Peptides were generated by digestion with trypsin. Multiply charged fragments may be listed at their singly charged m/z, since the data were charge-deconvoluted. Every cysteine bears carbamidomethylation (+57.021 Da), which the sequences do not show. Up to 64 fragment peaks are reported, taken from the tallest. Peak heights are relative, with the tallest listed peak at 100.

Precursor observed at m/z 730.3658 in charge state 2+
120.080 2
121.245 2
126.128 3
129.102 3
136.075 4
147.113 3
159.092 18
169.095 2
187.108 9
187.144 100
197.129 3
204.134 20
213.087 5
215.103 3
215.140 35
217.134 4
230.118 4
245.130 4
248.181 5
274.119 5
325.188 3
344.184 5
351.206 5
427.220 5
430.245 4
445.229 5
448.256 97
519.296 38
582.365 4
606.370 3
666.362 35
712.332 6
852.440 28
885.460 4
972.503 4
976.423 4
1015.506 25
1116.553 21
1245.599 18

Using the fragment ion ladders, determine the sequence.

Precursor record: m/z 730.3658 | charge 2+ | neutral mass 1458.717 Da.

y-ion ladder, read starting at the C-terminus, from H2O plus a proton (19.018):
y1 147.113: +128.095 = K
y2 204.134: +57.021 = G
y3 351.206: +147.072 = F
y4 448.256: +97.050 = P
y5 519.296: +71.040 = A
y6 666.362: +147.066 = F
y7 852.440: +186.078 = W
y8 1015.506: +163.066 = Y
y9 1116.553: +101.047 = T
y10 1245.599: +129.046 = E
The whole peptide (MH+) lies 214.13 above the last y ion, matching a gap that fits L/I + T (order open)

Start at 1.007 (a proton) and follow the b series from the N-terminus:
b2 215.140: +214.133 = a gap that fits L/I + T (order open)
b3 344.184: +129.044 = E
b4 445.229: +101.045 = T

These singly charged ions give only part of the sequence: <gap 214.133>ETYWFAPFGK.

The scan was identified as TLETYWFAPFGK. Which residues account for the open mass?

214.133 = TL (calculated 214.132)
Total: 1458.718 Da calculated, 1458.717 Da from the precursor.

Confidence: 99%
Fragment matches: 120.080 -> immonium F | 129.102 -> y1-H2O | 136.075 -> immonium Y | 147.113 -> y1 | 159.092 -> immonium W | 187.108 -> y2-NH3 | 187.144 -> a2 | 197.129 -> b2-H2O | 204.134 -> y2 | 215.140 -> b2 | 217.134 -> internal PF-CO | 245.130 -> internal PF | 344.184 -> b3 | 351.206 -> y3 | 427.220 -> b4-H2O | 430.245 -> y4-H2O | 445.229 -> b4 | 448.256 -> y4 | 519.296 -> y5 | 666.362 -> y6 | 852.440 -> y7 | 1015.506 -> y8 | 1116.553 -> y9 | 1245.599 -> y10